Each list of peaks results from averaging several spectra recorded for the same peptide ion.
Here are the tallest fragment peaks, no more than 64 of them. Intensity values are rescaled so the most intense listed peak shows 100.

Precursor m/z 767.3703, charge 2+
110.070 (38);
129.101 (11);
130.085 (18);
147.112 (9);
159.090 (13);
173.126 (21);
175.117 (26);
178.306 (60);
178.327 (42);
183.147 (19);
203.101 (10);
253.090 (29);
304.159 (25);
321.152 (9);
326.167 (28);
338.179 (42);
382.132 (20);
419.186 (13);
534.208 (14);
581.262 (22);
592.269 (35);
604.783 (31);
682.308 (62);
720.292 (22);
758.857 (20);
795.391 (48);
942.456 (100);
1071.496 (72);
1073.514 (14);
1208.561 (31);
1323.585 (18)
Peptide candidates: {"PLDHEFITGGEYR": "99%"}
Modified residues: none | Molecular formula: C69H100N18O22 | Backbone bonds with an ion: 9 of 12 | Protein's organism: Escherichia coli
Fragment annotation:
110.070 (38) imm H;
129.101 (11) ?;
130.085 (18) ?;
147.112 (9) ?;
159.090 (13) ?;
173.126 (21) ?;
175.117 (26) y1;
178.306 (60) ?;
178.327 (42) ?;
183.147 (19) a2;
203.101 (10) ?;
253.090 (29) int(DH);
304.159 (25) ?;
321.152 (9) y2-NH3;
326.167 (28) b3;
338.179 (42) y2;
382.132 (20) int(DHE);
419.186 (13) ?;
534.208 (14) ?;
581.262 (22) y5;
592.269 (35) b5;
604.783 (31) y10^2+;
682.308 (62) y6;
720.292 (22) ?;
758.857 (20) p-NH3^2+;
795.391 (48) y7;
942.456 (100) y8;
1071.496 (72) y9;
1073.514 (14) ?;
1208.561 (31) y10;
1323.585 (18) y11

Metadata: Sample source (organism): Escherichia coli. Fragment ions were generated by HCD.